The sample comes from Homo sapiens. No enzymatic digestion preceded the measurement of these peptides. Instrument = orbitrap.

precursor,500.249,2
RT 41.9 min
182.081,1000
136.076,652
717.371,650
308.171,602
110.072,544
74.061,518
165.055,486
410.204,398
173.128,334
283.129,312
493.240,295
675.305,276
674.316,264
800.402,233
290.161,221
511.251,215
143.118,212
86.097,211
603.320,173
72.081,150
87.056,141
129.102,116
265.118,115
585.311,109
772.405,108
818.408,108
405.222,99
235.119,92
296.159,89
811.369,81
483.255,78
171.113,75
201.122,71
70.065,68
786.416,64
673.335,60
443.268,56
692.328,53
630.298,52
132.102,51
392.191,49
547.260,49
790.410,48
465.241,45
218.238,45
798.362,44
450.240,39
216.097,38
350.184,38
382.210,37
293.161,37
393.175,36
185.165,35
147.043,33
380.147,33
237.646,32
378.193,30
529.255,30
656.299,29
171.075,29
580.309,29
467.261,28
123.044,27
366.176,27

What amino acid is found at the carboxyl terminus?
Tyrosine, Y.

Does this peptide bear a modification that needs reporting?
No, nothing to report.

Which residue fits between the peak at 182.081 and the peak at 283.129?
The interval measures 101.048 and matches threonine (T), residue mass 101.048.

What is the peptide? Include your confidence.
  AVHPPTNTY - 99%

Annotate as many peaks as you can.
70.065 is imm P, 72.081 is imm V, 74.061 is imm T, 87.056 is imm N, 110.072 is imm H, 136.076 is imm Y, 143.118 is a2, 171.113 is b2, 182.081 is y1, 216.097 is internal TN, 235.119 is internal HP, 265.118 is y2-H2O, 283.129 is y2, 290.161 is b3-H2O, 293.161 is b6-H2O 2+, 296.159 is internal PPT, 308.171 is b3, 350.184 is b7-H2O 2+, 380.147 is y3-NH3, 405.222 is b4, 410.204 is internal PPTN, 511.251 is internal PPTNT, 585.311 is b6-H2O, 603.320 is b6, 674.316 is y6-H2O, 675.305 is y6-NH3, 692.328 is y6, 717.371 is b7, 800.402 is b8-H2O, 811.369 is y7-H2O, 818.408 is b8

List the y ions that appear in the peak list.
y1, y2 and y6.

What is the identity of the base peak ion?
m/z 182.081 is labelled y1, which refers to the last residue (Y), charge 1+.

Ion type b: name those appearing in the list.
b2, b3, b4, b6, b7 and b8.